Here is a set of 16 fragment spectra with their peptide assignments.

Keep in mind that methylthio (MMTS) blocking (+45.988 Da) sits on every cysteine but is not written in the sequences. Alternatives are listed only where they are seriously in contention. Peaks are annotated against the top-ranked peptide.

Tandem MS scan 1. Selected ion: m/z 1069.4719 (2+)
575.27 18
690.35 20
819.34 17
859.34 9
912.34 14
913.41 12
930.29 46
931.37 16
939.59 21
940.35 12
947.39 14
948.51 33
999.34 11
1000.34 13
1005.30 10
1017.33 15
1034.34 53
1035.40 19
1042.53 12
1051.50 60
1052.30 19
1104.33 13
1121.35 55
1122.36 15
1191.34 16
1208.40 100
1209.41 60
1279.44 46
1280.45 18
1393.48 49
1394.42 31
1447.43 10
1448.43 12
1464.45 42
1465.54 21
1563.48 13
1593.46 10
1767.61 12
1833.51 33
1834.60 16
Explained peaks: 575.27 (y6) | 690.35 (y7) | 819.34 (y8) | 947.39 (y9) | 1034.34 (y10) | 1121.35 (y11) | 1208.40 (y12) | 1279.44 (y13) | 1393.48 (y14) | 1464.45 (y15) | 1593.46 (y16) | 1767.61 (y18) | 948.51 (y19++) | 859.34 (b8) | 930.29 (b9) | 1017.33 (b10) | 1104.33 (b11) | 1191.34 (b12) | 1448.43 (b14) | 1563.48 (b15) | 1833.51 (b18) | 1447.43 (y15-NH3) | 912.34 (b9-H2O) | 999.34 (b10-H2O) | 1000.34 (b10-NH3) | 931.37 (b9 isotope) | 1035.40 (y10 isotope) | 1122.36 (y11 isotope) | 1209.41 (y12 isotope) | 1280.45 (y13 isotope) | 1394.42 (y14 isotope) | 1465.54 (y15 isotope) | 1834.60 (b18 isotope)
Top candidate: LEQSSEANASSSQEDGNVASK (near certain, 99%)
Cleavages seen: 14 of 20
Protein: RanBD1 domain-containing protein (BEMITA_LOCUS1281, A0A9P0C9I9)
Neutral mass: 2136.929 Da

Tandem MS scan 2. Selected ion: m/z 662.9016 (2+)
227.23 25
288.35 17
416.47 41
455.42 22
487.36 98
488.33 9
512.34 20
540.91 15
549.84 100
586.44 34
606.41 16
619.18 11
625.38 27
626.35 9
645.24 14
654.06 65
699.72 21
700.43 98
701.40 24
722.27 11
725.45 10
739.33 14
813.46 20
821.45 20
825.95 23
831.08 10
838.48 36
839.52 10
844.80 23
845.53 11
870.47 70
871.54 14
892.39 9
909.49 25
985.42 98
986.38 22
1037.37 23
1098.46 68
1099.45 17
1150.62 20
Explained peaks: 288.35 (y2) | 416.47 (y3) | 487.36 (y4) | 586.44 (y5) | 700.43 (y6) | 813.46 (y7) | 870.47 (y8) | 985.42 (y9) | 1098.46 (y10) | 549.84 (y10++) | 606.41 (y11++) | 227.23 (b2) | 455.42 (b4) | 512.34 (b5) | 625.38 (b6) | 739.33 (b7) | 838.48 (b8) | 909.49 (b9) | 1037.37 (b10) | 1150.62 (b11) | 540.91 (y10-H2O++) | 722.27 (b7-NH3) | 821.45 (b8-NH3) | 892.39 (b9-NH3) | 654.06 (precursor-H2O++) | 488.33 (y4 isotope) | 626.35 (b6 isotope) | 701.40 (y6 isotope) | 839.52 (b8 isotope) | 871.54 (y8 isotope) | 986.38 (y9 isotope) | 1099.45 (y10 isotope)
Top candidate: ILIDGLNVAQLR (near certain, 99%)
Cleavages seen: 11 of 11
Protein: Heat shock protein 83 (BEMITA_LOCUS7799, A0A7S5HG21)
Neutral mass: 1323.789 Da

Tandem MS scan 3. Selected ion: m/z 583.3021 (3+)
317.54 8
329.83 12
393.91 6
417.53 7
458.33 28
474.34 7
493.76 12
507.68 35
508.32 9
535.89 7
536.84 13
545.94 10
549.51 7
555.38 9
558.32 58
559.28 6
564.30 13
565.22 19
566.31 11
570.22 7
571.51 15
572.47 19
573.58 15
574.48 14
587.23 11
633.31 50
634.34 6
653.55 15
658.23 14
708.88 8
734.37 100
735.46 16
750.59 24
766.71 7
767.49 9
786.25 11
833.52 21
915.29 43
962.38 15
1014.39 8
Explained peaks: 633.31 (y5) | 734.37 (y6) | 833.52 (y7) | 962.38 (y8) | 545.94 (y9++) | 587.23 (b5) | 658.23 (b6) | 786.25 (b7) | 393.91 (b7++) | 915.29 (b8) | 458.33 (b8++) | 1014.39 (b9) | 507.68 (b9++) | 558.32 (b10++) | 536.84 (y9-H2O++) | 572.47 (y10-H2O++) | 570.22 (b5-NH3) | 634.34 (y5 isotope) | 735.46 (y6 isotope)
Top candidate: MVDQIAQEVTPFELK (near certain, 99%)
Cleavages seen: 6 of 14
Protein: Small ribosomal subunit protein eS1 (BEMITA_LOCUS12001, A0A7S5LIW9)
Neutral mass: 1746.884 Da

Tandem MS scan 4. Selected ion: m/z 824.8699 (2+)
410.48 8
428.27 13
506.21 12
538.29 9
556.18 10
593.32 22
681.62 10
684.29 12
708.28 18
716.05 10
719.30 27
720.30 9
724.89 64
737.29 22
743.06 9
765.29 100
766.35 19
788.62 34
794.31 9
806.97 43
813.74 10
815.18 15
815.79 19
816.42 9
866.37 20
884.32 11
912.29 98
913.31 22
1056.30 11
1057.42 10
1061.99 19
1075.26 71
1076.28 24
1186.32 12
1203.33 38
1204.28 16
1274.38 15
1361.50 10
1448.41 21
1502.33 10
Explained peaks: 506.21 (y4) | 593.32 (y5) | 708.28 (y6) | 765.29 (y7) | 912.29 (y8) | 1075.26 (y9) | 538.29 (y9++) | 1203.33 (y10) | 1274.38 (y11) | 1361.50 (y12) | 681.62 (y12++) | 1448.41 (y13) | 724.89 (y13++) | 737.29 (b7) | 884.32 (b8) | 1056.30 (b10) | 1502.33 (b14) | 1186.32 (y10-NH3) | 428.27 (b5-H2O) | 556.18 (b6-H2O) | 719.30 (b7-H2O) | 866.37 (b8-H2O) | 815.79 (precursor-H2O++) | 766.35 (y7 isotope) | 913.31 (y8 isotope) | 1076.28 (y9 isotope) | 1204.28 (y10 isotope)
Top candidate: SISSAQYFGDSTEEK (near certain, 99%)
Cleavages seen: 11 of 14
Protein: Arf-GAP domain-containing protein (BEMITA_LOCUS14047, A0A9P0AQF1)
Neutral mass: 1647.725 Da

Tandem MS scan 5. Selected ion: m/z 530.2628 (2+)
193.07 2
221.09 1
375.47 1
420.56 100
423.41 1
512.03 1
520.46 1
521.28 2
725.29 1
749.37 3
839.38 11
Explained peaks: 839.38 (y7) | 420.56 (y7++) | 221.09 (b2) | 193.07 (a2) | 521.28 (precursor-H2O++)
Top candidate: GYPMYLSTK (very likely, 90%)
Cleavages seen: 1 of 8
Protein: Isocitrate dehydrogenase [NADP] (BEMITA_LOCUS9768, A0A9P0AI10)
Neutral mass: 1058.511 Da

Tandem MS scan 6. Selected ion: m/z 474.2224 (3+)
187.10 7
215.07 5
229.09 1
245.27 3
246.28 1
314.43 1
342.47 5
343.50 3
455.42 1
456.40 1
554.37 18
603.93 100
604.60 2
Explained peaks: 342.47 (y5++) | 554.37 (y8++) | 603.93 (y9++) | 215.07 (b2) | 187.10 (a2)
Top candidate: DVVFEFHEHYV (very likely, 90%)
Cleavages seen: 3 of 10
Protein: 40S ribosomal protein S7 (BEMITA_LOCUS4125, A0A9P0A6A3)
Neutral mass: 1419.645 Da

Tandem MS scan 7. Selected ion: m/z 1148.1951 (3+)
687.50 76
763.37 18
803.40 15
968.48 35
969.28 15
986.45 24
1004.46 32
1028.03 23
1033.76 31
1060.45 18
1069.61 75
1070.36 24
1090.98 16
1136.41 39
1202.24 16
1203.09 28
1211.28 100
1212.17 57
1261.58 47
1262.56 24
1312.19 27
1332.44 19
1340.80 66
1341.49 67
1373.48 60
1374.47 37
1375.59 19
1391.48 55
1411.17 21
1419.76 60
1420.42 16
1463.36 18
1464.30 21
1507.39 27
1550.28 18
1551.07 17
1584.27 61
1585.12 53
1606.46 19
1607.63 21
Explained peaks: 1004.46 (y10) | 1373.48 (y14) | 968.48 (y19++) | 1069.61 (y21++) | 1211.28 (y24++) | 1261.58 (y25++) | 1312.19 (y26++) | 1391.48 (y28++) | 1419.76 (y29++) | 1463.36 (y30++) | 1550.28 (y32++) | 1033.76 (y32+++) | 1607.63 (y33++) | 763.37 (b8) | 1507.39 (b16) | 1341.49 (b28++) | 1584.27 (b33++) | 1060.45 (y21-H2O++) | 1374.47 (y14 isotope)
Top candidate: (ac)-SVDSSSGTGTTPADSDSTFKVPTGNGANGVSKDEK (very likely, 90%)
Cleavages seen: 15 of 34
Protein: Uncharacterized protein (BEMITA_LOCUS5637, A0A9P0F267)
Neutral mass: 3441.563 Da

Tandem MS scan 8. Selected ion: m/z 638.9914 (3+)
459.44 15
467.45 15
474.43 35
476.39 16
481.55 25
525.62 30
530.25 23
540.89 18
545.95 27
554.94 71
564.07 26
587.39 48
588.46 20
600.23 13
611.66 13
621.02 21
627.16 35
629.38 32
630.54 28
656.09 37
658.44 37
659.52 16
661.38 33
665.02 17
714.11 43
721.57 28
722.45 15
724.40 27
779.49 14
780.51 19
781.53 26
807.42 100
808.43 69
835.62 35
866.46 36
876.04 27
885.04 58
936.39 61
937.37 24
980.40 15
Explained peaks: 474.43 (y4) | 587.39 (y5) | 658.44 (y6) | 807.42 (y7) | 936.39 (y8) | 525.62 (y9++) | 779.49 (b7) | 866.46 (b8) | 554.94 (b10++) | 629.38 (b11++) | 665.02 (b12++) | 721.57 (b13++) | 835.62 (b15++) | 885.04 (b16++) | 545.95 (b10-H2O++) | 876.04 (b16-H2O++) | 588.46 (y5 isotope) | 659.52 (y6 isotope) | 937.37 (y8 isotope)
Top candidate: SLKTEYGSLECAIEVVK (near certain, 99%)
Cleavages seen: 9 of 16
Protein: Delta-1-pyrroline-5-carboxylate synthase (BEMITA_LOCUS339, A0A9N9ZZY5)
Neutral mass: 1913.952 Da

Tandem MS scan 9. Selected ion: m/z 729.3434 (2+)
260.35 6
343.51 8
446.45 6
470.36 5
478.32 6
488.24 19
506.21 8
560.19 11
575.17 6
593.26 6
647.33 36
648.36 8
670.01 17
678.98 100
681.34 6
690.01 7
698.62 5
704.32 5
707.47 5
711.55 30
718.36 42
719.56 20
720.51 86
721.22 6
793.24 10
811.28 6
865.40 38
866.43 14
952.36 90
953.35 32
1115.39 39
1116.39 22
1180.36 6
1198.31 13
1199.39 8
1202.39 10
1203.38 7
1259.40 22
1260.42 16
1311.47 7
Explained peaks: 260.35 (y2) | 560.19 (y5) | 647.33 (y6) | 718.36 (y7) | 865.40 (y8) | 952.36 (y9) | 1115.39 (y10) | 1202.39 (y11) | 1259.40 (y12) | 678.98 (y13++) | 506.21 (b5) | 593.26 (b6) | 811.28 (b8) | 1198.31 (b12) | 1311.47 (b13) | 670.01 (y13-H2O++) | 488.24 (b5-H2O) | 575.17 (b6-H2O) | 793.24 (b8-H2O) | 1180.36 (b12-H2O) | 478.32 (a5) | 720.51 (precursor-H2O++) | 648.36 (y6 isotope) | 866.43 (y8 isotope) | 953.35 (y9 isotope) | 1116.39 (y10 isotope) | 1199.39 (b12 isotope) | 1203.38 (y11 isotope) | 1260.42 (y12 isotope)
Top candidate: TPGSYSFASNGELK (very likely, 90%)
Cleavages seen: 11 of 13
Protein: Apolipophorin (A0A7S5HGH5)
Neutral mass: 1456.672 Da

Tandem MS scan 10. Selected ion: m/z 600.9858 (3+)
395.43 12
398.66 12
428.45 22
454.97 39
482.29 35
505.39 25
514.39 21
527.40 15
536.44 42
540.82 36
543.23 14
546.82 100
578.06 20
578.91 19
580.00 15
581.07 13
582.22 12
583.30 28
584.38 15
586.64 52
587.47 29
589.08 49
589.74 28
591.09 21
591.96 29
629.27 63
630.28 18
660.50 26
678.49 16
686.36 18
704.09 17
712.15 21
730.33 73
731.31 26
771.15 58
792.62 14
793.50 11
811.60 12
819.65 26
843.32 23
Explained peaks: 482.29 (y4) | 629.27 (y5) | 730.33 (y6) | 843.32 (y7) | 678.49 (y11++) | 771.15 (y13++) | 819.65 (y14++) | 546.82 (y14+++) | 536.44 (b9++) | 586.64 (b10++) | 660.50 (b11++) | 704.09 (b12++) | 630.28 (y5 isotope) | 731.31 (y6 isotope)
Top candidate: YPGKKPWTLTFSYGR (near certain, 99%)
Cleavages seen: 8 of 14
Neutral mass: 1799.936 Da

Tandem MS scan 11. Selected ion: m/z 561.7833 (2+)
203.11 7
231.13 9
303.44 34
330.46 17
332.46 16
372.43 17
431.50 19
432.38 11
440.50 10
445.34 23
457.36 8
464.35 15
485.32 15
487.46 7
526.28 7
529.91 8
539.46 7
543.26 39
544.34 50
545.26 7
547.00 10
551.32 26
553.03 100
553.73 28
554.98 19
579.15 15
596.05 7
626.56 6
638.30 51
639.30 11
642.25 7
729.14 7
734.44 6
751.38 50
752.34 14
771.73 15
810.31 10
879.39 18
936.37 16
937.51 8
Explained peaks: 464.35 (y4) | 551.32 (y5) | 638.30 (y6) | 751.38 (y7) | 879.39 (y8) | 440.50 (y8++) | 936.37 (y9) | 485.32 (b4) | 734.44 (y7-NH3) | 642.25 (b6-NH3) | 729.14 (b7-NH3) | 457.36 (a4) | 553.03 (precursor-H2O++) | 639.30 (y6 isotope) | 752.34 (y7 isotope) | 937.51 (y9 isotope)
Top candidate: WGQLSSSVMK (near certain, 99%)
Cleavages seen: 6 of 9
Protein: palmitoyl-protein hydrolase (BEMITA_LOCUS916, A0A9N9ZZL9)
Neutral mass: 1121.552 Da

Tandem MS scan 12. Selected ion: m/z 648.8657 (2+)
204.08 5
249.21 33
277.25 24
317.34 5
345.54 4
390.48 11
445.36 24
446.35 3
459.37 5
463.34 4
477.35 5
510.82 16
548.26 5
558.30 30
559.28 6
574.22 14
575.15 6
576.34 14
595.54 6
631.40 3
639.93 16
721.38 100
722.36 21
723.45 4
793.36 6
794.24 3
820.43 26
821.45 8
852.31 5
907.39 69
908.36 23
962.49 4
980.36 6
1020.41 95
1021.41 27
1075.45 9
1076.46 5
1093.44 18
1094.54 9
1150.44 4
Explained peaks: 204.08 (y2) | 317.34 (y3) | 445.36 (y4) | 574.22 (y5) | 721.38 (y6) | 820.43 (y7) | 907.39 (y8) | 1020.41 (y9) | 510.82 (y9++) | 277.25 (b2) | 390.48 (b3) | 477.35 (b4) | 576.34 (b5) | 852.31 (b7) | 980.36 (b8) | 1093.44 (b9) | 1150.44 (b10) | 459.37 (b4-H2O) | 962.49 (b8-H2O) | 1075.45 (b9-H2O) | 249.21 (a2) | 548.26 (a5) | 558.30 (b5-H2O or y10-H2O++) | 639.93 (precursor-H2O++) | 446.35 (y4 isotope) | 575.15 (y5 isotope) | 722.36 (y6 isotope) | 821.45 (y7 isotope) | 908.36 (y8 isotope) | 1021.41 (y9 isotope) | 1094.54 (b9 isotope)
Top candidate: YIISVFEQIGK (near certain, 99%)
Cleavages seen: 9 of 10
Protein: OV-16 antigen (BEMITA_LOCUS5395, A0A9P0A8G1)
Neutral mass: 1295.717 Da

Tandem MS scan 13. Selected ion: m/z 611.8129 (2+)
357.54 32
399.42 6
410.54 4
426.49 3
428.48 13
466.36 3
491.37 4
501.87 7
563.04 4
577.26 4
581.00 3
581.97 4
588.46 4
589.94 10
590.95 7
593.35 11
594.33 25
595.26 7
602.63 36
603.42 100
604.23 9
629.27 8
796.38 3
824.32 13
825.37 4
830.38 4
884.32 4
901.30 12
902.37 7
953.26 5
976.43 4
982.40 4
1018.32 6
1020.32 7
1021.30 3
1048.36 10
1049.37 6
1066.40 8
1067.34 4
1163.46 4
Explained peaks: 594.33 (y5) | 824.32 (y7) | 953.26 (y8) | 1066.40 (y9) | 629.27 (b5) | 830.38 (b7) | 901.30 (b8) | 1048.36 (b9) | 577.26 (y5-NH3) | 884.32 (b8-NH3) | 602.63 (precursor-H2O++) | 595.26 (y5 isotope) | 825.37 (y7 isotope) | 902.37 (b8 isotope) | 1067.34 (y9 isotope)
Top candidate: RLETENSAFR (near certain, 99%)
Cleavages seen: 7 of 9
Protein: PID domain-containing protein (BEMITA_LOCUS1307, A0A9P0A0X8)
Neutral mass: 1221.611 Da

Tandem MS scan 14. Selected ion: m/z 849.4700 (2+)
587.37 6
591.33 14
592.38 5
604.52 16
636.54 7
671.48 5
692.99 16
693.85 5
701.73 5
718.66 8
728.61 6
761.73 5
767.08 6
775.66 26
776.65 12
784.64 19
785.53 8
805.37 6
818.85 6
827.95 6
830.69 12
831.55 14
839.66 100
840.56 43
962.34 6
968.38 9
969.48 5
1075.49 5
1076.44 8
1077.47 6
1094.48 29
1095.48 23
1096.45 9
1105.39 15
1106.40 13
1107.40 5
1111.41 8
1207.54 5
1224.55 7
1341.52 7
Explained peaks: 587.37 (y5) | 962.34 (y8) | 1075.49 (y9) | 1341.52 (y11) | 671.48 (y11++) | 1111.41 (b9) | 1224.55 (b10) | 1094.48 (b9-NH3) | 1207.54 (b10-NH3) | 1095.48 (b9-NH3 isotope)
Top candidate: KLDHELDFILAQQK (very likely, 90%)
Cleavages seen: 5 of 13
Protein: Nucleoporin NSP1-like C-terminal domain-containing protein (BEMITA_LOCUS12844, A0A9P0AMM0)
Neutral mass: 1696.925 Da

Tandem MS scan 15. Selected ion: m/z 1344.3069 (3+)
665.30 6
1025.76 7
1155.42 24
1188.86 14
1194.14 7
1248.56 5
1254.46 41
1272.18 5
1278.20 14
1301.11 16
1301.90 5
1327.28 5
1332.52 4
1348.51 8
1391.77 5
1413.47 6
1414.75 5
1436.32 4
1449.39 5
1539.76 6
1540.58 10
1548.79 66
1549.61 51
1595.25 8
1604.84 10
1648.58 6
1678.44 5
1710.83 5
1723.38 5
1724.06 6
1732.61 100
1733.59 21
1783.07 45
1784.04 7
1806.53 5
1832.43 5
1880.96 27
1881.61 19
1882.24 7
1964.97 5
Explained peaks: 1348.51 (y13) | 1025.76 (y19++) | 1301.11 (y24++) | 1436.32 (y27++) | 1548.79 (y29++) | 1648.58 (y31++) | 1732.61 (y33++) | 1155.42 (y33+++) | 1783.07 (y34++) | 1188.86 (y34+++) | 1832.43 (y35++) | 1880.96 (y36++) | 1254.46 (y36+++) | 1278.20 (y37+++) | 665.30 (b7) | 1194.14 (y22-H2O++) | 1391.77 (y26-H2O++) | 1539.76 (y29-H2O++) | 1540.58 (y29-NH3++) | 1723.38 (y33-H2O++) | 1964.97 (b20-NH3)
Top candidate: QAAPVTPAAQPQAQAPVQNIKDENNTPMETGQEGEEGGK (very likely, 90%)
Cleavages seen: 12 of 38
Protein: DRBM domain-containing protein (BEMITA_LOCUS1306, A0A9P0A0V4)
Neutral mass: 4029.899 Da

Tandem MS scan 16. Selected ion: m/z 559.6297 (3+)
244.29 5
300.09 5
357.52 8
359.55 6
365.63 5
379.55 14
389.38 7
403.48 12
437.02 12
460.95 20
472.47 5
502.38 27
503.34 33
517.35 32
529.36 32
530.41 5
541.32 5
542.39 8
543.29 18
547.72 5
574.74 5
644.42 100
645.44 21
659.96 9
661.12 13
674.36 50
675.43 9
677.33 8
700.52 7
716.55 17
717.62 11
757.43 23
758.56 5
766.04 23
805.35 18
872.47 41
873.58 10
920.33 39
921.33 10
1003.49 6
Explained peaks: 472.47 (y4) | 529.36 (y5) | 644.42 (y6) | 757.43 (y7) | 379.55 (y7++) | 872.47 (y8) | 437.02 (y8++) | 1003.49 (y9) | 502.38 (y9++) | 661.12 (y11++) | 244.29 (b2) | 543.29 (b4) | 674.36 (b5) | 805.35 (b6) | 403.48 (b6++) | 920.33 (b7) | 460.95 (b7++) | 517.35 (b8++) | 574.74 (b9++) | 659.96 (b11++) | 716.55 (b12++) | 766.04 (b13++) | 530.41 (y5 isotope) | 645.44 (y6 isotope) | 675.43 (b5 isotope) | 758.56 (y7 isotope) | 873.58 (y8 isotope) | 921.33 (b7 isotope)
Top candidate: DKIWMMDIDGLLVK (near certain, 99%)
Cleavages seen: 12 of 13
Protein: Malic enzyme (BEMITA_LOCUS8305, A0A9P0C904)
Neutral mass: 1675.867 Da

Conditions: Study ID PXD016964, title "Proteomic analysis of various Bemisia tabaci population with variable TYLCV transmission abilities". Species: Bemisia tabaci. Whole-body proteomes of nine laboratory-reared whitefly populations from two cryptic species (MEAM1 and MED) differing in their ability to transmit Tomato yellow leaf curl virus were compared. The aim was to find insect and bacterial symbiont proteins associated with efficient virus transmission, with three biological and three technical replicates per population. Sample conditions: material: whole adult insects; medium: cotton seedlings. Proteolytic enzyme: trypsin. The mass spectrometer was LTQ Orbitrap Velos. Fragment masses are of low resolution, good to about 0.5 m/z.